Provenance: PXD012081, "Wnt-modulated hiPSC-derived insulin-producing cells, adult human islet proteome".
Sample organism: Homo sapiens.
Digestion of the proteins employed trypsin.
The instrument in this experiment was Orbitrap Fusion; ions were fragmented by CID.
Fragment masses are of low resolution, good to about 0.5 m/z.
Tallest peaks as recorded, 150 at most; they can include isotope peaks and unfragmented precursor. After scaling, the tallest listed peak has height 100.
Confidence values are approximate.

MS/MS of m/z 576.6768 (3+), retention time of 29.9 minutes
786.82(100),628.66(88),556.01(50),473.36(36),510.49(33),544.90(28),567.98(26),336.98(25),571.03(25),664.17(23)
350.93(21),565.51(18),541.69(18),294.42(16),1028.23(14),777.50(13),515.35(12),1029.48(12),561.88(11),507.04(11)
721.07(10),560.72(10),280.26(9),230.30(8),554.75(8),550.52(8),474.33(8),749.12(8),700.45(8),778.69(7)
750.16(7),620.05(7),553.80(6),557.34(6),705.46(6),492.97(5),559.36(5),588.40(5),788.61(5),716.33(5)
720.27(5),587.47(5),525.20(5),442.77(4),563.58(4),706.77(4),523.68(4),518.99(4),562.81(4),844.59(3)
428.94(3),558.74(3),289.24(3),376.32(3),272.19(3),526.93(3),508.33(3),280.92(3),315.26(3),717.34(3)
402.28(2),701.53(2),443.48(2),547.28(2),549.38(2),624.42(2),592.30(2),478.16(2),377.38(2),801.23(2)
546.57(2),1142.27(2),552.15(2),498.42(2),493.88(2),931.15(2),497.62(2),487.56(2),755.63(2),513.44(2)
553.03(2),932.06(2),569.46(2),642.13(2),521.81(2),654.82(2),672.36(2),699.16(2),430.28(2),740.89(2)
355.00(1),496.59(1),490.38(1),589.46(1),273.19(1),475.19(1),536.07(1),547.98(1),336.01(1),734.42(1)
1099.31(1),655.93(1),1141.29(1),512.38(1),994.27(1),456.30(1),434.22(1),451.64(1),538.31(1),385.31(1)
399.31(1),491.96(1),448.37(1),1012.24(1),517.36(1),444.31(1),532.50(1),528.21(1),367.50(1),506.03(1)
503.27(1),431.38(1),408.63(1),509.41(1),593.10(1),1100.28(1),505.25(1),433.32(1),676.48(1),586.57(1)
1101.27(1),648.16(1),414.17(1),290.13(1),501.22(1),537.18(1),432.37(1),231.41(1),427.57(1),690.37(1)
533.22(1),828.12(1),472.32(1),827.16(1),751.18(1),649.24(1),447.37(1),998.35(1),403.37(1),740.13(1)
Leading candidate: (+229.16)-K(+229.16)IPSQQDALGGR (very strong)
Precursor error: -0.6 ppm; Explained intensity: 30%; Backbone bonds with an ion: 10 of 11; Protein: Laminin subunit alpha-1 (LAMA1, P25391); Precursor neutral mass: 1727.009 Da
What each peak is: 289.24 y3; 294.42 b1^2 or y6^2; 350.93 b2^2; 402.28 y4; 403.37 y4 13C; 473.36 y5; 474.33 y5 13C; 507.04 b5^2; 559.36 a1; 561.88 b6-H2O^2; 587.47 b1; 588.40 y6; 589.46 y6 13C; 628.66 b7^2; 664.17 b8^2; 700.45 b2; 701.53 b2 13C; 716.33 y7; 717.34 y7 13C; 749.12 b10^2; 777.50 b11^2; 844.59 y8